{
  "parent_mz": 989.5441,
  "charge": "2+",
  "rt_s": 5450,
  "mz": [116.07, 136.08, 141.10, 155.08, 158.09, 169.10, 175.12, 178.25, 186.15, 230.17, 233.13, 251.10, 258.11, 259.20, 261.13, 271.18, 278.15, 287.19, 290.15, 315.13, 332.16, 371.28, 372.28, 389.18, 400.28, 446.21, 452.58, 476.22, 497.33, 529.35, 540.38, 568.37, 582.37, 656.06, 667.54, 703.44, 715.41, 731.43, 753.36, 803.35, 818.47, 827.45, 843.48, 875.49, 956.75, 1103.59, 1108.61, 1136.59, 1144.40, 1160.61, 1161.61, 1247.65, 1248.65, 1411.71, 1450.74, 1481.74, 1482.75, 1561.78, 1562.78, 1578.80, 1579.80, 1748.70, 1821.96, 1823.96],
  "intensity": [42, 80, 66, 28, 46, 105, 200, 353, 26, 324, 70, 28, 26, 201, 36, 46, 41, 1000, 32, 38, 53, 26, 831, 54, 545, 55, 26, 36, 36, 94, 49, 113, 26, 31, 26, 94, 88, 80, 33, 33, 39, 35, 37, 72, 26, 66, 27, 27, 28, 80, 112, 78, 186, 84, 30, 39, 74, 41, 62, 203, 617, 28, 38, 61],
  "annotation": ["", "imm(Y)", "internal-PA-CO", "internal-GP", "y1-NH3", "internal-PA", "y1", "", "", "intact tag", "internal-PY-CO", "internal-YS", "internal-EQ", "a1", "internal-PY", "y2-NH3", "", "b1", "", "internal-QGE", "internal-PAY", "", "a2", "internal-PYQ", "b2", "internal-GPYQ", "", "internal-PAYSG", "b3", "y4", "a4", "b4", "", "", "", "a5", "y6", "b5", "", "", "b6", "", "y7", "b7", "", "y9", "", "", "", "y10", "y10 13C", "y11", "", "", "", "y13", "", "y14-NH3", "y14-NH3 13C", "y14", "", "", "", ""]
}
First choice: [TMT6plex]-GIPAYSGPYQGEQLLR (near certain)
Modifications: a TMT 6/10/11-plex tag on the N-terminus | Formula: C87[13C]4H141N22[15N]O26 | Calculated monoisotopic mass: 1977.0523 Da | Error: +10.8 ppm | Explained intensity: 73% | Cleavages seen: 11 of 15 | Taxon: Desulfitobacterium hafniense | Neutral mass: 1977.074 Da

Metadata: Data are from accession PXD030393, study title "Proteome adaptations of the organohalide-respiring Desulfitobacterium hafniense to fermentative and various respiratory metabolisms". Taxonomy: Desulfitobacterium hafniense DCB-2. Experimental condition: strain: DCB-2; material: cells; extract: OFF-Gel peptide fraction; fraction: 07. Digestion enzyme: trypsin. For these measurements the instrument was Orbitrap Fusion Lumos and fragmentation was done by HCD.